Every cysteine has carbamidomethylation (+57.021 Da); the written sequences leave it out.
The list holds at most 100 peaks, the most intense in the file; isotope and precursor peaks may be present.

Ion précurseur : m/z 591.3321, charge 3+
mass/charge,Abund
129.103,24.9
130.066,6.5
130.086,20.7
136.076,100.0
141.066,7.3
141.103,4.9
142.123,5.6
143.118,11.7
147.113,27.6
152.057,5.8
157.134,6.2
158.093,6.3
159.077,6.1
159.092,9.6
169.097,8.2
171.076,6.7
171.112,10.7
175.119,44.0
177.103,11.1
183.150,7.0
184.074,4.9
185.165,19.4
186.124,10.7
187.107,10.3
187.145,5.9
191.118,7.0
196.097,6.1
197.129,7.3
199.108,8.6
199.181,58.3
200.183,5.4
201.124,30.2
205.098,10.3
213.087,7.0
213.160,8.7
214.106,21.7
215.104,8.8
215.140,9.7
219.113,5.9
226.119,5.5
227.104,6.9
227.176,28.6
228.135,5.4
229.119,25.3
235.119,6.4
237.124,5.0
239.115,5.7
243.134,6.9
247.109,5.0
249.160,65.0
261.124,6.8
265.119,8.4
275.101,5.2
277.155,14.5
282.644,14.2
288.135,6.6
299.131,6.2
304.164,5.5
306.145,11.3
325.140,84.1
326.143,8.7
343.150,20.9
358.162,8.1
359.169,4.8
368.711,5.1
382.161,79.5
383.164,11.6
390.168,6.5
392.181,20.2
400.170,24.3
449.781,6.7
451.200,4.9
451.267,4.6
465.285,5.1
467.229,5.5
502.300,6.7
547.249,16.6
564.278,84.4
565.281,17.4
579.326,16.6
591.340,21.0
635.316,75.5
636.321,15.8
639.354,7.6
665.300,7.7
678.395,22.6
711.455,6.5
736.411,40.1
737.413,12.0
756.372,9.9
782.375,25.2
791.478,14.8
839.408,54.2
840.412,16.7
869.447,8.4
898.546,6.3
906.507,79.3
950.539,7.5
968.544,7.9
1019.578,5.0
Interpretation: LLVEYGFTLPHNLGAK [90%]
PTMs: none
Formula: C84H130N20O22
Precursor mass error: +4.3 ppm
Share of listed intensity explained: 23%
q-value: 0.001
Protein's organism: Caenorhabditis elegans
Observed mass: 1770.974 Da
Residues the ladder does not order: V3-F7, T8-L9, N12-A15
Labelled peaks: 129.10 y_1-H2O+ | 130.09 y_1-NH3+ | 136.08 Imm-Y | 147.11 y_1+ | 199.18 a_2+ | 200.18 a_2+ iso1 | 201.12 y_2-NH3+ | 227.18 b_2+ | 288.14 int(GFT-H2O) | 306.15 int(GFT) | 368.71 y_7++ | 502.30 y_5+ | 639.35 y_6+ | 736.41 y_7+ | 737.41 y_7+ iso1 | 950.54 y_9+
Likely interfering peptide: YIDIVQYIR (2+, m/z 591.83): 175.12 y_1+ | 277.16 b_2+ | 392.18 b_3+ | 451.27 y_3+ | 579.33 y_4+ | 678.40 y_5+ | 791.48 y_6+ | 906.51 y_7+

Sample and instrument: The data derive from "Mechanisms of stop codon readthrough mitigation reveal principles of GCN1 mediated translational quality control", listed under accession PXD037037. Species in the dataset: Caenorhabditis elegans and Homo sapiens. The digesting enzyme was trypsin. These are HCD spectra acquired on Q Exactive HF.